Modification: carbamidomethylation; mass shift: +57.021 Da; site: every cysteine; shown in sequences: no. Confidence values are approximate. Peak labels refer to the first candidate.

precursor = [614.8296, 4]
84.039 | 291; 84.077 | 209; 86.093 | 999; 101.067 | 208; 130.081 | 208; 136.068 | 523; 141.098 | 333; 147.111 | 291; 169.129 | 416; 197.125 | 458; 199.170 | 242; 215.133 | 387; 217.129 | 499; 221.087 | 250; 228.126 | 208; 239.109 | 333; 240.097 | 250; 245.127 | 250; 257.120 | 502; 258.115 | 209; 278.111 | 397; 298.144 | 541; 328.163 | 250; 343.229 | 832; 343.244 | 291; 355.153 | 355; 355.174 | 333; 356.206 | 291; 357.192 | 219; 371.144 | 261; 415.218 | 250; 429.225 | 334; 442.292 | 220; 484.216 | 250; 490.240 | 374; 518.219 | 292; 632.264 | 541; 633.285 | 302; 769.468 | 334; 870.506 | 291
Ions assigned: 147.111 y1 +K, 343.229 y3 +PV, 442.292 y4 +V, 769.468 y7 +AQQ, 870.506 y8 +T, 298.144 b3 +PAE, 355.153 b4 +G, 518.219 b5 +Y, 632.264 b6 +N
Rank 1: PAEGYNVQQMLEILTAQQVPVK
Certainty: leaning
Next best: none close

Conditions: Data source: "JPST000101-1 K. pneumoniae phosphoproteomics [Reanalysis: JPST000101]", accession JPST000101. Sample organism: Klebsiella pneumoniae. Phosphoproteomics of bacteria using a phosphopeptide enrichment protocol designed to identify over 1000 phosphopeptides from a single bacterial sample, used to define serine/threonine phosphorylation motifs. The sample: extract: phosphopeptide enrichment. Proteolysis was carried out with trypsin. MS instrument: TripleTOF 5600.